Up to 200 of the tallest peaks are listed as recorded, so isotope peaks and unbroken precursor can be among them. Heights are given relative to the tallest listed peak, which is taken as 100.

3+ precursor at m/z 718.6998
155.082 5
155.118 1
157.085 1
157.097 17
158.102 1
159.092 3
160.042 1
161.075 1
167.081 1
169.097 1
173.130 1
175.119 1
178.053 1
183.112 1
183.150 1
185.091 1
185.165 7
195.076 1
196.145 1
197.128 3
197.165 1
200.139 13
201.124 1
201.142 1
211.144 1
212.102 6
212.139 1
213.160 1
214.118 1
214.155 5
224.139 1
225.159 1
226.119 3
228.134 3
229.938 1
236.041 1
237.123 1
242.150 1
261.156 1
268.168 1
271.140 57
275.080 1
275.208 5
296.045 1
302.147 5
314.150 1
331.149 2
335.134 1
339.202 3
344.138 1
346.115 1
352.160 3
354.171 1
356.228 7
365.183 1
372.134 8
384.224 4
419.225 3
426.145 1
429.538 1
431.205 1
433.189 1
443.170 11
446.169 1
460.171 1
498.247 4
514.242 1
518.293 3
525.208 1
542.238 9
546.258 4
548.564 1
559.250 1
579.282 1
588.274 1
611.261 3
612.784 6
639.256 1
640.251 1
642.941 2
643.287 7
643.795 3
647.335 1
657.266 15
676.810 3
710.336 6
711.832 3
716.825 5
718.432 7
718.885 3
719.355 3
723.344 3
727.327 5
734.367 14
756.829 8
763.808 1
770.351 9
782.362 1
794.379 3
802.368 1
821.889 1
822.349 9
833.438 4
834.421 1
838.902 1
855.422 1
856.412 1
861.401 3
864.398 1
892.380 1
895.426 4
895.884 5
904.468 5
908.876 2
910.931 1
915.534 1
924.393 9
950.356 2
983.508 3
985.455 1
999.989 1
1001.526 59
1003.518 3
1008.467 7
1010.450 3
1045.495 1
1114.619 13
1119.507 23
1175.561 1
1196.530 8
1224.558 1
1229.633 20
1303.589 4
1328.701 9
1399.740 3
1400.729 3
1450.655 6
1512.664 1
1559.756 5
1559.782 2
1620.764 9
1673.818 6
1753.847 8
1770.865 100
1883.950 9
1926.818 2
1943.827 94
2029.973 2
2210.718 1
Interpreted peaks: 275.208 = y2 +KK; 518.293 = y4 +QD; 647.335 = y5 +E; 734.367 = y6 +S; 833.438 = y7 +V; 904.468 = y8 +A; 1001.526 = y9 +P; 1114.619 = y10 +L; 1229.633 = y11 +D; 1328.701 = y12 +V; 1399.740 = y13 +A; 1559.782 = y14 +C(+57.02); 1673.818 = y15 +N; 1770.865 = y16 +P; 1883.950 = y17 +L; 157.097 = b2 +GV; 271.140 = b3 +N; 384.224 = b4 +L; 983.508 = y9-H2O; 1753.847 = y16-NH3; 356.228 = a4; 169.097 = int. PA; 183.150 = int. LP-CO; 200.139 = int. NL-CO; 211.144 = int. LP; 212.102 = int. PN; 214.118 = int. VN; 228.134 = int. NL; 268.168 = int. PAV; 275.080 = int. NC(+57.02); 346.115 = int. NC(+57.02)A; 372.134 = int. PNC(+57.02); 443.170 = int. PNC(+57.02)A; 446.169 = int. C(+57.02)AVD; 542.238 = int. PNC(+57.02)AV; 657.266 = int. PNC(+57.02)AVD; 158.102 = b2 isotope; 201.142 = int. NL-CO isotope
Best candidate: GVNLPNC(+57.02)AVDLPAVSEQDKK (very strong, 99%)
Mass error: -0.5 ppm
Backbone bonds with an ion: 16 of 19
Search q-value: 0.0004
Source protein: Pyruvate kinase (NEMVEDRAFT_v1g157664, A7RER9)
Residues: 203-222
Order not shown by the fragments: G1-V2, Q17-D18

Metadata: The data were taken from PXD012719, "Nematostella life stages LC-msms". Sample origin: Nematostella vectensis. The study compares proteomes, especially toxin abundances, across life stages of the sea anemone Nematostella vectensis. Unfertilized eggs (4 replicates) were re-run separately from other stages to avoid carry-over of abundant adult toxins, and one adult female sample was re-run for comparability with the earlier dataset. Proteolysis was carried out with trypsin. Instrument of acquisition: Q Exactive. The peak lists were processed by MaxQuant, which moves fragments of known charge to their 1+ m/z.